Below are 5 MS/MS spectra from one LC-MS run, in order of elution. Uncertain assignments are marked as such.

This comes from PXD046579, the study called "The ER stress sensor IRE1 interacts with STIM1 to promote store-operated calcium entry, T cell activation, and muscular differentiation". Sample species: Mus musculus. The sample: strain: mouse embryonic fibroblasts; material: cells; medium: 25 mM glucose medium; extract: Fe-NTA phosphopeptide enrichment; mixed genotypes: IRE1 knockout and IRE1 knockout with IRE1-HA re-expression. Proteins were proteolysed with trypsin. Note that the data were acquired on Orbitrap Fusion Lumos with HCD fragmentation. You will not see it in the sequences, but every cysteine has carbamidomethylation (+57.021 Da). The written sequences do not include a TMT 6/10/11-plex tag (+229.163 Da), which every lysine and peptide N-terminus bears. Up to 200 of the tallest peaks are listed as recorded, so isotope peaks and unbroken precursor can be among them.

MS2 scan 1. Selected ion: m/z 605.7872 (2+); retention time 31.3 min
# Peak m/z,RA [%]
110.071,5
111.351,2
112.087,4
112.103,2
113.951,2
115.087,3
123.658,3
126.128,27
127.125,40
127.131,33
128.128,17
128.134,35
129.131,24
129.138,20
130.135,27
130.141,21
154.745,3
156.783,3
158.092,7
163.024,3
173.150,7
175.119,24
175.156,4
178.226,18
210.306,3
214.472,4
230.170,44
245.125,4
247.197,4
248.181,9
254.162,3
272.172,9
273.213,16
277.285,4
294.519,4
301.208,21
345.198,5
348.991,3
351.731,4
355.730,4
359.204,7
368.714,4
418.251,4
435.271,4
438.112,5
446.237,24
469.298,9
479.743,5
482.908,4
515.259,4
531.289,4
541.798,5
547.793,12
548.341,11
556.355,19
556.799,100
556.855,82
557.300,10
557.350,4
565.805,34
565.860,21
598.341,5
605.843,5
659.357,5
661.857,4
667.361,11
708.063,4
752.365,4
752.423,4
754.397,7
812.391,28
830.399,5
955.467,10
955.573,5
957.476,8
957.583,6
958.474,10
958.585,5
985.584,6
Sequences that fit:
#1 APAES[Phospho]PSSR [0.95]
Modified residues: phosphorylation on S5; Error: +0.4 ppm; Taxon: Mus musculus
Fragment annotation: 112.087 -> R-NH3 immonium, 126.128 -> reporter ion, 127.125 -> reporter ion, 127.131 -> reporter ion, 128.128 -> reporter ion, 128.134 -> reporter ion, 129.131 -> reporter ion, 129.138 -> reporter ion, 130.135 -> reporter ion, 130.141 -> reporter ion, 158.092 -> y1-NH3, 175.119 -> y1, 230.170 -> intact tag, 245.125 -> y2-NH3, 273.213 -> a1, 301.208 -> b1, 446.237 -> y4, 469.298 -> b3, 515.259 -> y5-H3PO4, 556.799 -> parent-H3PO4++, 557.300 -> parent-H3PO4++ 13C, 598.341 -> b4, 667.361 -> b5-H3PO4, 812.391 -> y8-H3PO4

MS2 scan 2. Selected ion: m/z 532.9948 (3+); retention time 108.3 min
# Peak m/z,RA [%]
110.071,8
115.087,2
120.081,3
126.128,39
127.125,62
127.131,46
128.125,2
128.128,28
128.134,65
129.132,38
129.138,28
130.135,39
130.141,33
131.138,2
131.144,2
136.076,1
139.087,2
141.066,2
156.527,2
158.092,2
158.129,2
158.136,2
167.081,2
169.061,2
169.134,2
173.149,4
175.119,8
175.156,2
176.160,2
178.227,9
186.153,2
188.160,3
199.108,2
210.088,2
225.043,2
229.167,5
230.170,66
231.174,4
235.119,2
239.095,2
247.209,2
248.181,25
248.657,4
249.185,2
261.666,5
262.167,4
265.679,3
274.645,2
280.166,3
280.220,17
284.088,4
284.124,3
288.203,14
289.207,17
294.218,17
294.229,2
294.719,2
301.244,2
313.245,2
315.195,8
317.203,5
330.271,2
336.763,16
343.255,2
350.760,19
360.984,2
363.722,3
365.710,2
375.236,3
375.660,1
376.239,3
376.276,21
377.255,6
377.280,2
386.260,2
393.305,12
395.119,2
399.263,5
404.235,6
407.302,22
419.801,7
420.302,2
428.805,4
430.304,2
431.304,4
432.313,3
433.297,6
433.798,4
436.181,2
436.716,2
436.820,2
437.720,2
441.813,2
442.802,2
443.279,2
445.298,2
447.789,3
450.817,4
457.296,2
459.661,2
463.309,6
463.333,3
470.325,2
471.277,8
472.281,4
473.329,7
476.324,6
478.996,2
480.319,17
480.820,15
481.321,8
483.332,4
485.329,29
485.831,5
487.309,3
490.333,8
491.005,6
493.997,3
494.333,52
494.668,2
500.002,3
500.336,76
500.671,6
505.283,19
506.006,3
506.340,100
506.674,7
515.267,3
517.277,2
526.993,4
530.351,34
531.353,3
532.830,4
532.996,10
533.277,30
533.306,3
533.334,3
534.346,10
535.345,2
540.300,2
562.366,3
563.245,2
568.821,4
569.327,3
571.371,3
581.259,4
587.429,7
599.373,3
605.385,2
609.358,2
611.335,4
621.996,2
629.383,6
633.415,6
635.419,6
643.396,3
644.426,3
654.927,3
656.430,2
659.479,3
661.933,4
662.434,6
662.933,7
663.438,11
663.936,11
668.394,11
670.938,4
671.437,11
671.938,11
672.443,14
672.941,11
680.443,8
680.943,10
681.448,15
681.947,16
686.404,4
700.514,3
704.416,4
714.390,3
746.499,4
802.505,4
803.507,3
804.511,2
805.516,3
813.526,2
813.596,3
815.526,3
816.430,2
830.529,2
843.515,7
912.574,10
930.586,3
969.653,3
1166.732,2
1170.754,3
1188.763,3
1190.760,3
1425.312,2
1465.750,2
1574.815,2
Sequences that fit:
#1 KLLSS[Phospho]PGK [0.95]
Modified residues: phosphorylation on S5; Error: +0.3 ppm; Taxon: Mus musculus
Fragment annotation: 126.128 -> reporter ion, 127.125 -> reporter ion, 127.131 -> reporter ion, 128.125 -> reporter ion, 128.128 -> reporter ion, 128.134 -> reporter ion, 129.132 -> reporter ion, 129.138 -> reporter ion, 130.135 -> reporter ion, 130.141 -> reporter ion, 131.138 -> reporter ion, 131.144 -> reporter ion, 230.170 -> intact tag, 231.174 -> intact tag 13C, 265.679 -> y3++, 294.218 -> b1++, 294.719 -> b1++ 13C, 350.760 -> b2++, 376.276 -> y1, 377.280 -> y1 13C, 407.302 -> b3++, 433.297 -> y2, 441.813 -> b4-H2O++, 450.817 -> b4++, 485.329 -> b5-H3PO4++, 485.831 -> b5-H3PO4++ 13C, 500.336 -> parent-H3PO4+++, 500.671 -> parent-H3PO4+++ 13C, 526.993 -> parent-H2O+++, 530.351 -> y3, 531.353 -> y3 13C, 532.996 -> parent+++, 533.334 -> parent+++ 13C, 562.366 -> b7-H3PO4++, 587.429 -> b1, 599.373 -> y4-H3PO4, 686.404 -> y5-H3PO4, 700.514 -> b2, 813.596 -> b3, 912.574 -> y7-H3PO4, 969.653 -> b5-H3PO4

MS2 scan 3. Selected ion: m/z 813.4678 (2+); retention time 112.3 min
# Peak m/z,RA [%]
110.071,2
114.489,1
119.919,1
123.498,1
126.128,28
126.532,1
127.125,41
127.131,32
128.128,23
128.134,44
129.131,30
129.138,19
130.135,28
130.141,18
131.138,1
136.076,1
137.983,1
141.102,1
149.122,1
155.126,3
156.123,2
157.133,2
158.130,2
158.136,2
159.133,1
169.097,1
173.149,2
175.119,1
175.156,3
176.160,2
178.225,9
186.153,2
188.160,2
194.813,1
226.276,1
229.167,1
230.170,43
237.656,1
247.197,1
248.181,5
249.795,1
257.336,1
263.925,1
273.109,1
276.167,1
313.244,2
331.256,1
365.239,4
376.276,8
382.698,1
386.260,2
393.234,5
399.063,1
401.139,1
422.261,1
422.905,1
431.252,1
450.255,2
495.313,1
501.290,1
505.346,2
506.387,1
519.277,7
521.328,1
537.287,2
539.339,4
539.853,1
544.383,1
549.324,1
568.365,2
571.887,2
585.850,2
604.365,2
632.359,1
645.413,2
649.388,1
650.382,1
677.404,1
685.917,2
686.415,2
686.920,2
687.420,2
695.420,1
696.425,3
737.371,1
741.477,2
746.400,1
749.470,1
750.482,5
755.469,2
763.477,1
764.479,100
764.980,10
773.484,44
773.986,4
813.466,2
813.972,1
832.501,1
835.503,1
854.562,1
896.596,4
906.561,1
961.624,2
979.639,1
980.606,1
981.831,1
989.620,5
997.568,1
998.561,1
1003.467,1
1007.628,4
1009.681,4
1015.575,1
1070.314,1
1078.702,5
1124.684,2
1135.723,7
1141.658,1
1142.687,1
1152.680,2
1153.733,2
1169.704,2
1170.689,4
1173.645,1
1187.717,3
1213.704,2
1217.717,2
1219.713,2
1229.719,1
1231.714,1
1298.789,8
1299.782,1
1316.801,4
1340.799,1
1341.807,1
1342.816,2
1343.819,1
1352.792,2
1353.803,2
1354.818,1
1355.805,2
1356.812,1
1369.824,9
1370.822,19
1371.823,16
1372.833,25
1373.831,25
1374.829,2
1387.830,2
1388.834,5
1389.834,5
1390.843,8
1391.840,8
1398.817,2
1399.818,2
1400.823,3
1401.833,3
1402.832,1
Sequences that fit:
#1 YGS[Phospho]LKYK [0.99]
Modified residues: phosphorylation on S3; Error: +0.7 ppm; Taxon: Mus musculus
Fragment annotation: 126.128 -> reporter ion, 127.125 -> reporter ion, 127.131 -> reporter ion, 128.128 -> reporter ion, 128.134 -> reporter ion, 129.131 -> reporter ion, 129.138 -> reporter ion, 130.135 -> reporter ion, 130.141 -> reporter ion, 131.138 -> reporter ion, 136.076 -> Y immonium, 230.170 -> intact tag, 365.239 -> a1, 376.276 -> y1, 393.234 -> b1, 422.261 -> a2, 450.255 -> b2, 495.313 -> b5-H3PO4++, 505.346 -> y4++, 519.277 -> b3-H3PO4, 521.328 -> y2-H2O, 539.339 -> y2, 539.853 -> y5-H3PO4++, 568.365 -> y6-H3PO4++, 632.359 -> b4-H3PO4, 764.479 -> parent-H3PO4++, 764.980 -> parent-H3PO4++ 13C, 813.466 -> parent++, 813.972 -> parent++ 13C, 896.596 -> y3, 989.620 -> b5-H3PO4, 1009.681 -> y4, 1078.702 -> y5-H3PO4, 1135.723 -> y6-H3PO4, 1152.680 -> b6-H3PO4

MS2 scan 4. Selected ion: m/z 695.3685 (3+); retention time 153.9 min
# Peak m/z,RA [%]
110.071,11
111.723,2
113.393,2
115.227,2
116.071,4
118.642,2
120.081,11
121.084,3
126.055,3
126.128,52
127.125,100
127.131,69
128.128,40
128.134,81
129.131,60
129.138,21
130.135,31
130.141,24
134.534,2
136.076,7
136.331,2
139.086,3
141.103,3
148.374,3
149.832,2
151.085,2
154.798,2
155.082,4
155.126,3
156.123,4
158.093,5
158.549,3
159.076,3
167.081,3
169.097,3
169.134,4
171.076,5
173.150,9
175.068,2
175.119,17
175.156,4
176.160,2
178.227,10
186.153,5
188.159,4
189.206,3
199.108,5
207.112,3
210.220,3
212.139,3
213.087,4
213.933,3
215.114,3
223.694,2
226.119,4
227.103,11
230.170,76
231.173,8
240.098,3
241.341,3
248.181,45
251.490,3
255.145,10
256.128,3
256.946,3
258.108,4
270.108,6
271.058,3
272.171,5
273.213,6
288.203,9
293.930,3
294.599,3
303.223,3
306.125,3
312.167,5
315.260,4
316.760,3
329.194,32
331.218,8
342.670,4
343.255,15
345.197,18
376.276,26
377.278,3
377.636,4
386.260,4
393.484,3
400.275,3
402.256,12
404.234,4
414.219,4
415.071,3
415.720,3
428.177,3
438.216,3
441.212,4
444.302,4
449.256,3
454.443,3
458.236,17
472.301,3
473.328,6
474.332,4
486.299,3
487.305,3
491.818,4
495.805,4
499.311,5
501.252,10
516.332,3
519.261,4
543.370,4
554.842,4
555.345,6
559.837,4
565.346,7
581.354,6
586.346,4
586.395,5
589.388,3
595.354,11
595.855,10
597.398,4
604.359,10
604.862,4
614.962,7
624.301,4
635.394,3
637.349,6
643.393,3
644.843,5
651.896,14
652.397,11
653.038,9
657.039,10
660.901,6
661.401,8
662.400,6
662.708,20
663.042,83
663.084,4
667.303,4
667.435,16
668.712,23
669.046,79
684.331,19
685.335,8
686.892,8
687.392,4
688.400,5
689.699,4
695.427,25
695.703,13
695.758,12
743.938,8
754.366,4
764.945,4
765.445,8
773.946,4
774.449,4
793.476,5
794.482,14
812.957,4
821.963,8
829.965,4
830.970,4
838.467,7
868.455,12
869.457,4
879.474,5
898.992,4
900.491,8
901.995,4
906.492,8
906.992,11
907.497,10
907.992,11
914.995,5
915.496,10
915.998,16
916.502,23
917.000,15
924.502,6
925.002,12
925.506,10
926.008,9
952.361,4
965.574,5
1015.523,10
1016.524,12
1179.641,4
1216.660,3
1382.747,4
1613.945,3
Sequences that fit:
#1 DS[Phospho]SLKFALPEEGPR [0.70]
#2 DSS[Phospho]LKFALPEEGPR [0.25]
Taxon: Mus musculus
Fragment annotation (best match): 120.081 -> F immonium, 121.084 -> F immonium 13C, 126.128 -> reporter ion, 127.125 -> reporter ion, 127.131 -> reporter ion, 128.128 -> reporter ion, 128.134 -> reporter ion, 129.131 -> reporter ion, 129.138 -> reporter ion, 130.135 -> reporter ion, 130.141 -> reporter ion, 158.093 -> y1-NH3, 175.119 -> y1, 230.170 -> intact tag, 231.173 -> intact tag 13C, 255.145 -> y2-NH3, 272.171 -> y2, 312.167 -> y3-NH3, 329.194 -> y3, 342.670 -> y6++, 345.197 -> b1, 414.219 -> b2-H3PO4, 441.212 -> y4-NH3, 458.236 -> y4, 486.299 -> b5-H3PO4++, 501.252 -> b3-H3PO4, 559.837 -> b6-H3PO4++, 595.354 -> b7-H3PO4++, 595.855 -> b7-H3PO4++ 13C, 651.896 -> b8-H3PO4++, 652.397 -> b8-H3PO4++ 13C, 662.708 -> parent-H3PO4+++, 667.303 -> y6-NH3, 684.331 -> y6, 685.335 -> y6 13C, 686.892 -> y10++, 687.392 -> y10++ 13C, 764.945 -> b10-H3PO4++, 868.455 -> y8, 869.457 -> y8 13C, 1015.523 -> y9, 1016.524 -> y9 13C, 1382.747 -> b8-H2O

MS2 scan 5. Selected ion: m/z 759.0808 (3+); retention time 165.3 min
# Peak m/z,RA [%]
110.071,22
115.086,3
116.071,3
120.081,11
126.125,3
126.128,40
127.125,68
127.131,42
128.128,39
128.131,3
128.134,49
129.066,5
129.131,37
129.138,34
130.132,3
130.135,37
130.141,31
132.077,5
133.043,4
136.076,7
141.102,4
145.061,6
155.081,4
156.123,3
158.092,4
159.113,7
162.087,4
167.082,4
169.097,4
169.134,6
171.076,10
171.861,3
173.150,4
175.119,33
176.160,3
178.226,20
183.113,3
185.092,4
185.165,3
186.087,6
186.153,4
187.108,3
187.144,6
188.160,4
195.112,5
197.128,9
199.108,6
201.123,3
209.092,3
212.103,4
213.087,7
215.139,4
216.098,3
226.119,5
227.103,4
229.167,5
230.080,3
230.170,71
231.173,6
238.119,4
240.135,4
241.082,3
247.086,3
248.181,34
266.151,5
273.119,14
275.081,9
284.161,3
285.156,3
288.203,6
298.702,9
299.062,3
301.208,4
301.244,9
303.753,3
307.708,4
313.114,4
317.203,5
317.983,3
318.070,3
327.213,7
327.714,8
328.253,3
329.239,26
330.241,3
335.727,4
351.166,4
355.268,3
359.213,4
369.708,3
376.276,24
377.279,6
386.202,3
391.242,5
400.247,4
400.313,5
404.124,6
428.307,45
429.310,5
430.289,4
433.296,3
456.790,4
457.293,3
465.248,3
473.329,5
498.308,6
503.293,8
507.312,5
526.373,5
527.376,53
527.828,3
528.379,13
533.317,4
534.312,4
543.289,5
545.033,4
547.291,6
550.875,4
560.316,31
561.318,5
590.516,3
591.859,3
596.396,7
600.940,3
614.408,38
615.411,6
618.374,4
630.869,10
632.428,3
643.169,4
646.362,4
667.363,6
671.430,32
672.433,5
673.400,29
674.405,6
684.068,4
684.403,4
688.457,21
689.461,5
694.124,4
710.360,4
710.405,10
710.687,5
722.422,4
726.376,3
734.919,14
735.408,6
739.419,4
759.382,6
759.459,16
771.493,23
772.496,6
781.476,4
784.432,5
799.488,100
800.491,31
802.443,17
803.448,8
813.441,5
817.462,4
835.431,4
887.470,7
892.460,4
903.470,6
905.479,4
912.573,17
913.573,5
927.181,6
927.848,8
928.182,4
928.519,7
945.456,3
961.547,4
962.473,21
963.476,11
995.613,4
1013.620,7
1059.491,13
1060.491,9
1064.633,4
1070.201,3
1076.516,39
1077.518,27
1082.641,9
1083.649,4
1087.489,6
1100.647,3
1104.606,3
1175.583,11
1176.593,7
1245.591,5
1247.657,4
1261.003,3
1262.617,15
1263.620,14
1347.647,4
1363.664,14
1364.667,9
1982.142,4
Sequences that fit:
#1 VVVSGQLTSVNCEIGNTIR [0.99]
Modified residues: only the fixed ones; Error: +0.0 ppm
Fragment annotation: 126.125 -> reporter ion, 126.128 -> reporter ion, 127.125 -> reporter ion, 127.131 -> reporter ion, 128.128 -> reporter ion, 128.131 -> reporter ion, 128.134 -> reporter ion, 129.131 -> reporter ion, 129.138 -> reporter ion, 130.132 -> reporter ion, 130.135 -> reporter ion, 130.141 -> reporter ion, 133.043 -> C(cam) immonium, 145.061 -> int(SG), 158.092 -> y1-NH3, 159.113 -> int(VS-CO), 169.097 -> int(VS-H2O), 175.119 -> y1, 186.087 -> int(GQ), 187.108 -> int(VS), 187.144 -> int(LT-CO), 197.128 -> int(LT-H2O), 215.139 -> int(LT), 216.098 -> int(NT), 230.170 -> intact tag, 231.173 -> intact tag 13C, 247.086 -> int(NC-CO), 273.119 -> int(SGQ), 275.081 -> int(NC), 285.156 -> int(IGN), 288.203 -> y2, 301.244 -> a1, 329.239 -> b1, 330.241 -> b1 13C, 386.202 -> int(SGQL), 400.313 -> a2, 404.124 -> int(NCE), 428.307 -> b2, 429.310 -> b2 13C, 503.293 -> y4, 527.376 -> b3, 528.379 -> b3 13C, 543.289 -> y5-NH3, 560.316 -> y5, 561.318 -> y5 13C, 596.396 -> b4-H2O, 614.408 -> b4, 615.411 -> b4 13C, 671.430 -> b5, 672.433 -> b5 13C, 673.400 -> y6, 674.405 -> y6 13C, 771.493 -> a6, 772.496 -> a6 13C, 781.476 -> b6-H2O, 784.432 -> y7-H2O, 799.488 -> b6, 800.491 -> b6 13C, 802.443 -> y7, 803.448 -> y7 13C, 912.573 -> b7, 913.573 -> b7 13C, 962.473 -> y8, 963.476 -> y8 13C, 995.613 -> b8-H2O, 1013.620 -> b8, 1059.491 -> y9-NH3, 1060.491 -> y9-NH3 13C, 1076.516 -> y9, 1077.518 -> y9 13C, 1082.641 -> b9-H2O, 1083.649 -> b9-H2O 13C, 1100.647 -> b9, 1175.583 -> y10, 1176.593 -> y10 13C, 1245.591 -> y11-NH3, 1262.617 -> y11, 1263.620 -> y11 13C, 1363.664 -> y12, 1364.667 -> y12 13C